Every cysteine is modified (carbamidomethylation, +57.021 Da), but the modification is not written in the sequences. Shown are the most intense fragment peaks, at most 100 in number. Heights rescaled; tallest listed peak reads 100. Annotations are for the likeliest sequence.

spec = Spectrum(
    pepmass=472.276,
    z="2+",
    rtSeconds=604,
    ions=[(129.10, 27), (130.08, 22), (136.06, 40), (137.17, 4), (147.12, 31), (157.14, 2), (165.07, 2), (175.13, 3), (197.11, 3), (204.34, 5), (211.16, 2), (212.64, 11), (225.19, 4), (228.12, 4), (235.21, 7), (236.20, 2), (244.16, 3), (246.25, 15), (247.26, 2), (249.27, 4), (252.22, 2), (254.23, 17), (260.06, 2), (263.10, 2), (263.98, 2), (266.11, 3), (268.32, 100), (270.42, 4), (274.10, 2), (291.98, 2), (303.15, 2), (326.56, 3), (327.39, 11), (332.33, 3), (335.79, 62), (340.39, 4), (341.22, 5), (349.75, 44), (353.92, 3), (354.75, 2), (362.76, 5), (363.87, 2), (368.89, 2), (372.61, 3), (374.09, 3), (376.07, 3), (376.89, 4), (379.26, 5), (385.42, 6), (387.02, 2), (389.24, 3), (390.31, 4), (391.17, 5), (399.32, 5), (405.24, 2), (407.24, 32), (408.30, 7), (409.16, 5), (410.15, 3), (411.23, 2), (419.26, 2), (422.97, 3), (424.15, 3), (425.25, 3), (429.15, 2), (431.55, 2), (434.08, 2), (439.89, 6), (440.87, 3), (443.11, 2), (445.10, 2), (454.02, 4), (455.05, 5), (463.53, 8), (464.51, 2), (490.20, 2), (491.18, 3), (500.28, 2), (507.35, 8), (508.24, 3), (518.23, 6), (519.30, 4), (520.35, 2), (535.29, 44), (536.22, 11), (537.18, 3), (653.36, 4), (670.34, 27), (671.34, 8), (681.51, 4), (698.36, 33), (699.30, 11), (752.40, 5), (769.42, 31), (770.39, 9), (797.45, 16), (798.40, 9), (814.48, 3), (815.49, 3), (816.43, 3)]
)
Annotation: y1+ +K at 147.12, y2+ +V at 246.25, b3+ +RLH at 407.24, b4+ +Q at 535.29, b4++ at 268.32, b5+ +Y at 698.36, b5++ at 349.75, b6+ +V at 797.45, y2-H2O+ at 228.12, b2-H2O+ at 252.22, b3-H2O+ at 389.24, a3+ at 379.26, a4+ at 507.35, a5+ at 670.34, a1+ or y1-H2O+ at 129.10, immonium Y at 136.06, b3+ 13C at 408.30, b4+ 13C at 536.22, b5+ 13C at 699.30, b6+ 13C at 798.40
Best match: RLHQYVK (secure)
PTMs: none | Molecular formula: C43H70N14O10 | Calculated mass: 942.5399 Da | Share of listed intensity explained: 54% | Bonds covered: 4 of 6 | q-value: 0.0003 | Taxon: Homo sapiens | Order not shown by the fragments: R1-H3

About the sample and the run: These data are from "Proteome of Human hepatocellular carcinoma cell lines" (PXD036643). Sample: Homo sapiens. Conditions of this sample: run type: fraction series; strain: HCCLM3; material: cultured cells; health: hepatocellular carcinoma; medium: DMEM with 10% fetal bovine serum; extract: whole-cell lysate tryptic peptides, high-pH reversed-phase fractionated; fraction: 4. The sample was digested using trypsin. Acquisition details: instrument Q Exactive HF, fragmentation HCD. Fragments were measured at unit resolution, so match them within 0.5 m/z.